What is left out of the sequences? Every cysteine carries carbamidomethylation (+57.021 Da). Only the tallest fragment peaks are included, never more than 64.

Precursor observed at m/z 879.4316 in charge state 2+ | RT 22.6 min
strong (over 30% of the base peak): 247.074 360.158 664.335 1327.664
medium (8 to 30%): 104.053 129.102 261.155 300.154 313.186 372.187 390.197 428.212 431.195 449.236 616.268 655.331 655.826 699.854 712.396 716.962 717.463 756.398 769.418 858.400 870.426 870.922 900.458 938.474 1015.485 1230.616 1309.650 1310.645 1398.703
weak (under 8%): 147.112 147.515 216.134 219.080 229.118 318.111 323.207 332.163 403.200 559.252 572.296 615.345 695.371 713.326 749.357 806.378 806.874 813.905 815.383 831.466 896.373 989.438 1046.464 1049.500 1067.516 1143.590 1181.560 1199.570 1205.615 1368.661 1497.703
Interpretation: MDLAPSKDMGPPKENK
P(correct): 0.99
Chemical formula: C74H124N20O25S2; Monoisotopic mass: 1756.8488 Da; Precursor error: -0.1 ppm; Intensity explained: 88%; Cleavages seen: 14 of 15; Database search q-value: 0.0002; From protein: Microtubule-associated protein 4 (MAP4, P27816); Measured neutral mass: 1756.849 Da; Residues whose order the peaks leave open: P12-K13
Ions assigned: y12 (1327.66) | b3 (360.16) | y12(2+) (664.34) | b2 (247.07) | y6 (712.40) | y13(2+) (699.85) | y8 (900.46) | y9 (1015.49) | y7 (769.42) | y14(2+) (756.40) | y2 (261.16) | y1-18 (129.10) | int PSK (313.19) | b4 (431.20) | parent-17(2+) (870.92) | y12-17 (1310.65) | y12-17(2+) (655.83) | y11 (1230.62) | b8 (858.40) | y13 (1398.70) | parent-18(2+) (870.43) | int PSKD (428.21) | y3-18 (372.19) | y12-18(2+) (655.33) | y12-18 (1309.65) | int DLA (300.15) | y3 (390.20) | immonium M (104.05) | y5 (615.35) | a4 (403.20) | b10 (1046.46) | y10 (1143.59) | int PPK (323.21) | b9 (989.44) | a3 (332.16) | b15(2+) M+1 (806.87) | int PSKDM (559.25) | b13 (1368.66) | int DL (229.12) | y1 (147.11) | y15(2+) (813.91) | y10(2+) (572.30) | b14(2+) (749.36) | b14 (1497.70) | a2 (219.08) | int SK (216.13) | b15(2+) (806.38) | y6-17 (695.37)

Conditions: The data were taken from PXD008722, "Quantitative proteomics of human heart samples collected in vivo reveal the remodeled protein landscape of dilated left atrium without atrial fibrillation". Organism: Homo sapiens. The sample: material: right atrium biopsy; clinical group: mitral valve regurgitation; fraction: 3. The digesting enzyme was trypsin. MS/MS on Q Exactive, fragmentation by HCD.